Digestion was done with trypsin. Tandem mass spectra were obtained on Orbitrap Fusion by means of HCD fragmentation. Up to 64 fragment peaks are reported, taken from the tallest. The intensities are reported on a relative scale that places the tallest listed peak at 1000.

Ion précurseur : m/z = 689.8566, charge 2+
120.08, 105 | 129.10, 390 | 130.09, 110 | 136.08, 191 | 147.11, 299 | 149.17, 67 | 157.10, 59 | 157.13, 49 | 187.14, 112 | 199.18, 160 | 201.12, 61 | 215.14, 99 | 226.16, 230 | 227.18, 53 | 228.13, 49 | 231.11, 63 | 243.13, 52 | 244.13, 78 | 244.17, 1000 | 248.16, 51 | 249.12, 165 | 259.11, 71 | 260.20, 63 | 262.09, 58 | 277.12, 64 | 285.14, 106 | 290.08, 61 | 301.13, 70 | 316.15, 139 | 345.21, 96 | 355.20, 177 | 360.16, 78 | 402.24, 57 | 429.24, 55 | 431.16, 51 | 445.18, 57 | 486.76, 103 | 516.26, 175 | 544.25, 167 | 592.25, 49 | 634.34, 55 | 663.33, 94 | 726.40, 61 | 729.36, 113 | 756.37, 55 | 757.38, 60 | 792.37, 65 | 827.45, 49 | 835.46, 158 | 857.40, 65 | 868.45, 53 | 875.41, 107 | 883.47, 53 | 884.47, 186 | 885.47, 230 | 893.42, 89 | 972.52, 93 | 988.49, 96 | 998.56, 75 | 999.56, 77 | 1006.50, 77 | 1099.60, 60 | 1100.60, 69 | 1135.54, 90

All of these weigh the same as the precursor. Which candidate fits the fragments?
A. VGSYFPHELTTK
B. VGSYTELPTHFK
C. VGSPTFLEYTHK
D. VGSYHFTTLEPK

D, that is, VGSYHFTTLEPK.

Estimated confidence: 0.99
Interpreted peaks:
- imm F, 120.08
- a2+, 129.10
- y1-NH3+, 130.09
- imm Y, 136.08
- y1+, 147.11
- b2+, 157.10
- internal-TL-CO, 187.14
- internal-TL, 215.14
- y2-H2O+, 226.16
- internal-FT-H2O, 231.11
- internal-LE, 243.13
- b3+, 244.13
- y2+, 244.17
- internal-FT, 249.12
- internal-HF, 285.14
- internal-YH, 301.13
- y3-H2O+, 355.20
- internal-GSYH, 445.18
- y8++, 486.76
- a5+, 516.26
- b5+, 544.25
- b7+, 792.37
- y7+, 835.46
- b8-H2O+, 875.41
- b8+, 893.42
- y8+, 972.52
- b9-H2O+, 988.49
- b9+, 1006.50
- b10+, 1135.54